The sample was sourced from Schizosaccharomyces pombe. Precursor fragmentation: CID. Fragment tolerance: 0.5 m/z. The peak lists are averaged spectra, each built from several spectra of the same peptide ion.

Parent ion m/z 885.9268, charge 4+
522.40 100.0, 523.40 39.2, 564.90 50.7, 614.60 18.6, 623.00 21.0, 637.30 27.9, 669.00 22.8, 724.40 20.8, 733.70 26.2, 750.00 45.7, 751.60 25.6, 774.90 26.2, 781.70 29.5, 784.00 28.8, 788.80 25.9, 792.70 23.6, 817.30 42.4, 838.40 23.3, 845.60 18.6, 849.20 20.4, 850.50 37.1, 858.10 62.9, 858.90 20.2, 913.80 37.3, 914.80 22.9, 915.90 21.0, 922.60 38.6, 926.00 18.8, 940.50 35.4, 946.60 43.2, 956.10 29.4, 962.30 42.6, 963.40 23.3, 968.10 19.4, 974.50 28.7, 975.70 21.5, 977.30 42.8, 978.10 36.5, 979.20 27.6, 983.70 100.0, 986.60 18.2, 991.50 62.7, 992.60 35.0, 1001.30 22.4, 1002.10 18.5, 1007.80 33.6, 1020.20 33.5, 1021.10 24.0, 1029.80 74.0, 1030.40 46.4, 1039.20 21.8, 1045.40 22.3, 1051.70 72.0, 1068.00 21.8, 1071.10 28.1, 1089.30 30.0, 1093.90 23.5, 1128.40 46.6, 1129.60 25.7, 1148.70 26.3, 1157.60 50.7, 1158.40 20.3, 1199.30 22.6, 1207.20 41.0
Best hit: EFLWQEGHTAHM[Oxidation]TLEGATEEVHQILDLYAR (firm, 99%)
Calculated monoisotopic mass: 3539.6780 Da
Taxon: Schizosaccharomyces pombe
Order not shown by the fragments: E1-Q5, E6-A10, G16-E20, V21-H22, Q23-L25, L27-R30
Assignments: 522.40 = y_4, 1029.80 = y_18++, 858.10 = y_15++, 991.50 = y_8, 564.90 = b_9++ or y_9++, 1157.60 = b_20++, 1128.40 = y_9 or b_9, 946.60 = y_25+++, 1207.20 = y_21++ or b_21++, 523.40 = y_4 isotope, 922.60 = y_16++, 913.80 = b_15++, 992.60 = y_8 isotope, 974.50 = y_8-NH3, 637.30 = y_5, 792.70 = b_13++, 669.00 = b_11++, 1199.30 = b_10